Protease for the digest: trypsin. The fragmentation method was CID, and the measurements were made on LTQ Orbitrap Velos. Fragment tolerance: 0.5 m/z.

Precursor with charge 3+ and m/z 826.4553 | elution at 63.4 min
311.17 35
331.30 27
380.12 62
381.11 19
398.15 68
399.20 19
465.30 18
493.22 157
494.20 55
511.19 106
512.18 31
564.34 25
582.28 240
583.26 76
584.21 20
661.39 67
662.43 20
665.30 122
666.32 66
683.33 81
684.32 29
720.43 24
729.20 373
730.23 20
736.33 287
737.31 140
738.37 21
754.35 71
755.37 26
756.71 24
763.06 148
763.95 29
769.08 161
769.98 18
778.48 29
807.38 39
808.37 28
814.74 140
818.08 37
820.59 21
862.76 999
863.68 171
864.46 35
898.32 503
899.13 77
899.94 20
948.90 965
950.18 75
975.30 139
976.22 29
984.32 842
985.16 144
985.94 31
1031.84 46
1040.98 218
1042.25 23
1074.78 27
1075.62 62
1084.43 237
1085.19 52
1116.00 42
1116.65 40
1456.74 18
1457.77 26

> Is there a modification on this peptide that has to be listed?
Yes, the peptide bears acetylation on the N-terminus and a TMT 6/10/11-plex tag on K21.

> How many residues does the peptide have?
21 residues.

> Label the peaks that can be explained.
661.39 (y3 +REK(tmt)); 331.30 (y3(2+)); 729.20 (y11(2+)); 778.48 (y12(2+) +V); 862.76 (y14(2+) +AP); 898.32 (y15(2+) +A); 948.90 (y16(2+) +T); 984.32 (y17(2+) +A); 1040.98 (y18(2+) +L); 1084.43 (y19(2+) +S); 769.08 (y20(3+) +H); 311.17 (b2 +(ac)-MH); 398.15 (b3 +S); 511.19 (b4 +L); 582.28 (b5 +A); 683.33 (b6 +T); 754.35 (b7 +A); 818.08 (y13-18(2+)); 975.30 (y17-18(2+)); 380.12 (b3-18); 493.22 (b4-18); 564.34 (b5-18); 665.30 (b6-18); 736.33 (b7-18); 807.38 (b8-18); 763.06 (y20-18(3+) or y20-17(3+)); 381.11 (b3-18 iso1); 399.20 (b3 iso1); 494.20 (b4-18 iso1); 512.18 (b4 iso1); 583.26 (b5 iso1); 662.43 (y3 iso1); 666.32 (b6-18 iso1); 684.32 (b6 iso1); 737.31 (b7-18 iso1); 755.37 (b7 iso1)

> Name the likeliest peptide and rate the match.
(ac)-MHSLATAAPVPTALAQVDREK(tmt) (prob. 99%)

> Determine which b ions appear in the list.
b2, b3, b4, b5, b6 and b7.

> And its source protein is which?
CCR4-NOT transcription complex subunit 9 (Cnot9, Q9JKY0), residues 1 to 21.

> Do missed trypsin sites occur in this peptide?
Uncut after R19; total 1.

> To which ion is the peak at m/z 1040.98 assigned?
The ion at m/z 1040.98 is y18(2+), corresponding to the last 18 residues (LATAAPVPTALAQVDREK), charge 2+.